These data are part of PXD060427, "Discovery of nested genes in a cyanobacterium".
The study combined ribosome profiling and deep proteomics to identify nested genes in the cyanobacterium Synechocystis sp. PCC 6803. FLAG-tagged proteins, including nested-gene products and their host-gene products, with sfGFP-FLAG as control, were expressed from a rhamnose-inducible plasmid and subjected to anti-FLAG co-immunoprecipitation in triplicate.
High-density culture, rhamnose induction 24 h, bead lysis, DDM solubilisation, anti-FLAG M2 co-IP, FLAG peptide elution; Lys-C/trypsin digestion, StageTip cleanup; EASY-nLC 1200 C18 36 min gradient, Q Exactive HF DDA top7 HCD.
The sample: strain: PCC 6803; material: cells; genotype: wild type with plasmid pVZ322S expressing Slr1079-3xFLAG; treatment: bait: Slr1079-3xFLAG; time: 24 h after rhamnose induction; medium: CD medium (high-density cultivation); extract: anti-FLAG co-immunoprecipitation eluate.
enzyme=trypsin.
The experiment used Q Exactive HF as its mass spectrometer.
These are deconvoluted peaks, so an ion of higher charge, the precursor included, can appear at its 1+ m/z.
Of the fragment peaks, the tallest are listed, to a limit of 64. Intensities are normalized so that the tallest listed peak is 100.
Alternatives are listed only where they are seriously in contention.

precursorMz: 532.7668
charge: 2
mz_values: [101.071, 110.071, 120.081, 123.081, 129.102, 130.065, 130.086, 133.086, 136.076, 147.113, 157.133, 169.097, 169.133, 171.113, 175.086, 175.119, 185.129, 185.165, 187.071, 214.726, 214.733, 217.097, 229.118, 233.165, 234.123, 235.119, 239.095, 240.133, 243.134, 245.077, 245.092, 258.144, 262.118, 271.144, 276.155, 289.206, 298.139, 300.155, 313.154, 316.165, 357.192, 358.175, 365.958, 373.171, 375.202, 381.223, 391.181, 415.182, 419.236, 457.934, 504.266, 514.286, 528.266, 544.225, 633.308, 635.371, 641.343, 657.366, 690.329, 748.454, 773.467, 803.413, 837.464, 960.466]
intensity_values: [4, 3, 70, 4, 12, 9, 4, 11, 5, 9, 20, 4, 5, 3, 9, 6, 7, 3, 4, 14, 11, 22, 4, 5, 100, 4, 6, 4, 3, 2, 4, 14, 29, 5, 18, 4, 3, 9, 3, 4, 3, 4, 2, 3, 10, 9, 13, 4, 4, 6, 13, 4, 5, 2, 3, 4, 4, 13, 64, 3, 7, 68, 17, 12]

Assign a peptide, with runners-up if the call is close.
NFLGELDEK
Certainty: firm
Runners-up: n/a

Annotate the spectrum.
120.081 (F immonium) | 129.102 (y_1-18) | 130.086 (y_1-17) | 147.113 (y_1) | 171.113 (int LG) | 187.071 (int GE) | 229.118 (int LD) | 234.123 (a_2) | 243.134 (int EL) | 245.077 (int DE) | 245.092 (b_2-17) | 258.144 (y_2-18) | 262.118 (b_2) | 276.155 (y_2) | 300.155 (int LGE) | 357.192 (b_3-18) | 358.175 (b_3-17) | 373.171 (y_3-18) | 375.202 (b_3) | 391.181 (y_3) | 415.182 (int GELD) | 504.266 (y_4) | 633.308 (y_5) | 690.329 (y_6) | 803.413 (y_7)

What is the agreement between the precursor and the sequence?
Referenced to the computed m/z of 532.7666, the error is +0.4 ppm.